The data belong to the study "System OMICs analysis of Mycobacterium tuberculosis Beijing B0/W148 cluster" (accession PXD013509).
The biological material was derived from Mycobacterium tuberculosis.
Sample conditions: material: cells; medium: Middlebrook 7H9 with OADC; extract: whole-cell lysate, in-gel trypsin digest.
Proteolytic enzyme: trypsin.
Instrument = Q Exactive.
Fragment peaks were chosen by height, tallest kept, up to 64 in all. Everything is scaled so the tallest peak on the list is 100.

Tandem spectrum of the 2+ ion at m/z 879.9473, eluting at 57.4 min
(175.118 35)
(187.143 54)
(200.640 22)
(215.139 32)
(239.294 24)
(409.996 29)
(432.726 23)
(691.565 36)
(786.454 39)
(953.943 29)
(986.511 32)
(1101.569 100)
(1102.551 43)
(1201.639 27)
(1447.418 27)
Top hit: TLGTDAVDEAGNVIVER
Probability: 0.90
Molecular formula: C73H123N21O29
Calculated mass: 1757.8796 Da
Precursor error: +0.3 ppm
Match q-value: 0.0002
From protein: DNA-directed RNA polymerase subunit beta' (rpoC, P9WGY7)
Residues: 924-940
Taxon: Mycobacterium tuberculosis
Precursor neutral mass: 1757.880 Da
Order not fixed by the main ion series: T1-L2, G3-V7, E9-A10, G11-E16
What each peak is: y10+ 1101.569 | a2+ 187.143 | y7+ 786.454 | y1+ 175.118 | b2+ 215.139 | y9+ 986.511